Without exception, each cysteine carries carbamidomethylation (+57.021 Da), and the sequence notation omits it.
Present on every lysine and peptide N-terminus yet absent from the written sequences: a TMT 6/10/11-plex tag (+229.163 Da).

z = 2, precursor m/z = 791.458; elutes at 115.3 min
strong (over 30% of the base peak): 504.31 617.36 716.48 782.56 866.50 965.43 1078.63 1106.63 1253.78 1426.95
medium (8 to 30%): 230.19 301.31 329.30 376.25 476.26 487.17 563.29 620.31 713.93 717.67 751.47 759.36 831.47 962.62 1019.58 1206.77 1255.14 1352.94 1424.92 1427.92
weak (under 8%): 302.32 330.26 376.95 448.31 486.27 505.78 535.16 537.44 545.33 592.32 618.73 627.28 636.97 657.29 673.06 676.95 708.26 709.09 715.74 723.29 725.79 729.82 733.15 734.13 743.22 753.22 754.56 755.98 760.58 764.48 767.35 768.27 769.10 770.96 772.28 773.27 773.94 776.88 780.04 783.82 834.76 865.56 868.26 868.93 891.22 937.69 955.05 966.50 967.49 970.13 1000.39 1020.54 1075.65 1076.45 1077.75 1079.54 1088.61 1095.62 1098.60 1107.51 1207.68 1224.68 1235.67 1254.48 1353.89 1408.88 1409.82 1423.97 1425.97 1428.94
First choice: VFSGMDVIQK
ID confidence: 99%
Calculated monoisotopic mass: 1580.9002 Da; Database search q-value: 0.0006; Organism: Paratrimastix pyriformis; Precursor neutral mass: 1580.901 Da; Stretches of unproven order: none
Explained peaks: 301.31 a(1) | 329.30 b(1) | 376.25 y(1) | 448.31 a(2) | 476.26 b(2) | 486.27 y(2)-H2O | 504.31 y(2) | 563.29 b(3) | 617.36 y(3) | 620.31 b(4) | 716.48 y(4) | 717.67 y(4) iso1 | 751.47 b(5) | 782.56 parent-H2O 2+ | 831.47 y(5) | 866.50 b(6) | 962.62 y(6) | 965.43 b(7) | 966.50 b(7) iso1 | 1019.58 y(7) | 1020.54 y(7) iso1 | 1078.63 b(8) | 1079.54 b(8) iso1 | 1088.61 y(8)-H2O | 1106.63 y(8) | 1107.51 y(8) iso1 | 1206.77 b(9) | 1207.68 b(9) iso1 | 1253.78 y(9)

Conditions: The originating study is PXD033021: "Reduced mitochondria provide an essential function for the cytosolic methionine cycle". The sample was sourced from Paratrimastix pyriformis. Recorded for this sample: material: cells; tmt channels: differential centrifugation subcellular fractions (LOPIT). Peptides were produced with trypsin as the protease. Spectra were acquired by CID fragmentation; the instrument was Orbitrap Fusion. The fragment scans are low resolution (about ±0.5 m/z).